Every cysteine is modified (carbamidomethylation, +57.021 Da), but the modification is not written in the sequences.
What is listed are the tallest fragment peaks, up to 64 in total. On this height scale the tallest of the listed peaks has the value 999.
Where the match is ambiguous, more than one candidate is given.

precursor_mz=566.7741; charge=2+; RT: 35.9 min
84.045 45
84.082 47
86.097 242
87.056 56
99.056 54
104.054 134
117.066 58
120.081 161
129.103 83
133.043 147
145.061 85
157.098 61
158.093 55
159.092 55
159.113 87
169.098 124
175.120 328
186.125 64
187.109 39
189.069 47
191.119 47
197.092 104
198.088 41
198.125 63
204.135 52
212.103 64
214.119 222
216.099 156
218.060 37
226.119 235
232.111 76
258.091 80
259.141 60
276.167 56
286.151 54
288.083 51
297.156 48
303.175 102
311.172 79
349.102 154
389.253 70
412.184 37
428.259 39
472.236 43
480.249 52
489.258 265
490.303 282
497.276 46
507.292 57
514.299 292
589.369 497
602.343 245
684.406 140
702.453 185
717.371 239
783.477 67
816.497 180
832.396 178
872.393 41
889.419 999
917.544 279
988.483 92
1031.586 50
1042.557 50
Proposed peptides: {"GSVGDDLWQR": "99%"}
Modified residues: none
Molecular formula: C48H73N15O17
Theoretical neutral mass: 1131.5309 Da
Matched intensity: 47%
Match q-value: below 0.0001
Source protein: Chromosome 1, complete genome (FG01215.1, I1RCB2)
Position in protein: 106-115
Fragment matches: [(175.12, "y1"), (303.18, "y2"), (489.26, "y3"), (602.34, "y4"), (717.37, "y5"), (832.40, "y6"), (889.42, "y7"), (988.48, "y8"), (145.06, "b2"), (158.09, "y1-NH3"), (286.15, "y2-NH3"), (472.24, "y3-NH3"), (872.39, "y7-NH3"), (226.12, "b3-H2O"), (117.07, "a2"), (129.10, "internal-VG-CO"), (157.10, "internal-VG"), (159.11, "internal-SV-CO"), (169.10, "internal-SV-H2O"), (187.11, "internal-SV"), (288.08, "internal-GDD"), (84.05, "imm(Q-NH3)"), (86.10, "imm(L/I)"), (159.09, "imm(W)")]
Looks chimeric with: VNTNIVTLTR (2+, m/z 565.83): b2 214.12, y2 276.17, y3 389.25, y4 490.30, y5 589.37, y6 702.45, y7 816.50, y8 917.54, y9 1031.59

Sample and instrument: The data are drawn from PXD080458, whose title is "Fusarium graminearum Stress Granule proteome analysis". The sample originates from Fusarium graminearum. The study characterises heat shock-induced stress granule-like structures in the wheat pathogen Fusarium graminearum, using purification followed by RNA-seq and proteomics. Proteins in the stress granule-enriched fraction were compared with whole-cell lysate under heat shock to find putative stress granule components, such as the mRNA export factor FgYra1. Sample details: extract: stress granule-enriched fraction. Digested with trypsin. The spectra were recorded on Q Exactive.